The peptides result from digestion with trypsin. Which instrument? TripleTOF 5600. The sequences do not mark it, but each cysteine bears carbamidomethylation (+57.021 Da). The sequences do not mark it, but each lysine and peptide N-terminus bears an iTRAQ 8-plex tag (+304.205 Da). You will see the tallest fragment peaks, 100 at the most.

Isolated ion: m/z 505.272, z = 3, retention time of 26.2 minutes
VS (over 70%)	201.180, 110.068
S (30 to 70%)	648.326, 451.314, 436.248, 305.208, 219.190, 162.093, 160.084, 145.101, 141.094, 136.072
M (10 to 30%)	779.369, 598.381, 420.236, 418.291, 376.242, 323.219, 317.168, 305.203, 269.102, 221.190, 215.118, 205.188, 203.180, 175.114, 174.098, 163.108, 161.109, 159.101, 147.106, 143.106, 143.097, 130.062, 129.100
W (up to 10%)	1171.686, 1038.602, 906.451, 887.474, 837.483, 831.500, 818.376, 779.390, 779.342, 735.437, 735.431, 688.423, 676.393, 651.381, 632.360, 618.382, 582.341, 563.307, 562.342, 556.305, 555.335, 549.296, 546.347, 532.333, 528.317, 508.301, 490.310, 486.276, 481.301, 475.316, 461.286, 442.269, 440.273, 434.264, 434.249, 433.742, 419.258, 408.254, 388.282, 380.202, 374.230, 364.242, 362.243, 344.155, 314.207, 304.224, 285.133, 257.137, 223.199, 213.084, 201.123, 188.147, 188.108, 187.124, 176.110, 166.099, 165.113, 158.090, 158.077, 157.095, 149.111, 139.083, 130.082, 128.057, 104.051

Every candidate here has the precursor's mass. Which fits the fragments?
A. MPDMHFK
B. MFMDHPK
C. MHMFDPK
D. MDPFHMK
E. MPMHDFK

MPDMHFK, labeled A. A count of matched b and y ions gives 7 for A, 2 for B, 2 for C, 4 for D and 3 for E.

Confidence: high, 98%
Peaks accounted for:
imm(M) 104.051
imm(H) 110.068
whole tag 305.208
a1 408.254
y4²⁺ 433.742
b1 436.248
y1 451.314
y2 598.381
b3 648.326
y3 735.437
b4 779.369